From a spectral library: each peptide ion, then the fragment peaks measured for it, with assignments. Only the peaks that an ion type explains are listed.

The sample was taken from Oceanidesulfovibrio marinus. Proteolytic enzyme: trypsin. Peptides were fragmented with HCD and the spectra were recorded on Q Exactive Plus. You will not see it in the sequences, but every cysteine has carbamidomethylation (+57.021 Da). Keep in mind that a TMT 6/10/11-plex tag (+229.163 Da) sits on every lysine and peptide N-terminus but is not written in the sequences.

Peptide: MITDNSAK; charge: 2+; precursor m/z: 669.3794
230.170	100 (cleaved tag)
333.214	11 (a1)
361.210	41 (b1)
376.275	29 (y1)
446.298	6 (a2)
447.313	11 (y2)
474.294	25 (b2)
534.346	10 (y3)
575.342	8 (b3)
648.388	33 (y4)
660.371	7 (prec-H2O^2+)
660.869	18 (prec-NH3^2+)
690.368	36 (b4)
763.418	10 (y5)
864.462	23 (y6)
891.443	6 (b6)
962.478	7 (b7)
977.545	19 (y7)
Posterior probability: 99%

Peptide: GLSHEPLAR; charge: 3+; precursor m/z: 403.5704
102.055	11 (immonium E)
110.071	94 (immonium H)
175.119	23 (y1)
228.650	16 (y4^2+)
229.129	5 (y2-NH3)
230.170	65 (cleaved tag)
246.155	13 (y2)
303.682	12 (b4-H2O^2+)
312.686	36 (b4^2+)
359.239	8 (y3)
372.280	5 (a2)
377.208	14 (b5^2+)
400.275	15 (b2)
439.265	9 (y4-NH3)
456.292	100 (y4)
459.311	32 (a3)
469.296	12 (b3-H2O)
487.307	76 (b3)
567.325	5 (y5-H2O)
585.333	10 (y5)
624.366	11 (b4)
Posterior probability: 99%